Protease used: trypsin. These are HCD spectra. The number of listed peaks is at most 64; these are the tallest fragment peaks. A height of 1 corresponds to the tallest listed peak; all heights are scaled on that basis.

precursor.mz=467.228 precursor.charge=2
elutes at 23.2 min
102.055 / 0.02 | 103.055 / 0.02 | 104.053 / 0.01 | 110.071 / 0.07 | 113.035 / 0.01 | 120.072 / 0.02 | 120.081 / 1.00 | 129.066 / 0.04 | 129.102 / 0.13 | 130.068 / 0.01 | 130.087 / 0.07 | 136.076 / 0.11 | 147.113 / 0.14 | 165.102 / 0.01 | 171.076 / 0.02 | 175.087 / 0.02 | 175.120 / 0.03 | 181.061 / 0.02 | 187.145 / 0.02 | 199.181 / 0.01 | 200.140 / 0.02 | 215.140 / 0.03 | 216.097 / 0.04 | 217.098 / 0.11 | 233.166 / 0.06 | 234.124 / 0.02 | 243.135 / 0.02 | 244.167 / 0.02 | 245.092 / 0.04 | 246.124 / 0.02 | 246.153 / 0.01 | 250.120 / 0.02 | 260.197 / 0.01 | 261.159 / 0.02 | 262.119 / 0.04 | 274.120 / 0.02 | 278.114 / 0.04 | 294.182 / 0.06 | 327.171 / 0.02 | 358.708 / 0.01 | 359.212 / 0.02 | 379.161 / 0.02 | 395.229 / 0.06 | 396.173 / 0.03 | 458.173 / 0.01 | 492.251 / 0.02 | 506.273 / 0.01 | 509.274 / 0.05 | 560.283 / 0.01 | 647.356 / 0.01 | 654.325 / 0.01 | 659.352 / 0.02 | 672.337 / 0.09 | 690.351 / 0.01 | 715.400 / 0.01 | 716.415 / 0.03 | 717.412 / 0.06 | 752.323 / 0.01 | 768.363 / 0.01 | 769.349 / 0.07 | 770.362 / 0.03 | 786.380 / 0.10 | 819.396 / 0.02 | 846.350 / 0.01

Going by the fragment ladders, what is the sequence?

The precursor ion (m/z 467.228, charge 2+) has a neutral mass of 932.441 Da.

Series: y; read from: C-terminus; start: water plus a proton (19.018):
y1 147.113: +128.095 = K
y2 294.182: +147.069 = F
y3 395.229: +101.047 = T
y4 509.274: +114.045 = N
y5 672.337: +163.063 = Y
y6 786.380: +114.043 = N
From: last y ion; to: whole peptide (MH+); difference: 147.07 = F

Matched peptide: FNYNTFK. Calculated mass: 932.439 Da.

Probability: 0.99
Fragment annotation: imm F (120.081), y1 (147.113), y1-H2O (129.102), imm Y (136.076), y6 (786.380), y5 (672.337), y6-NH3 (769.349), y1-NH3 (130.087), y2 (294.182), y3 (395.229), y4 (509.274), b2-NH3 (245.092), b2 (262.119), internal NY (278.114), internal NT (216.097), a2 (234.124), internal YNT (379.161), internal NY-CO (250.120), y4-NH3 (492.251), y5-H2O (654.325), y6-H2O (768.363)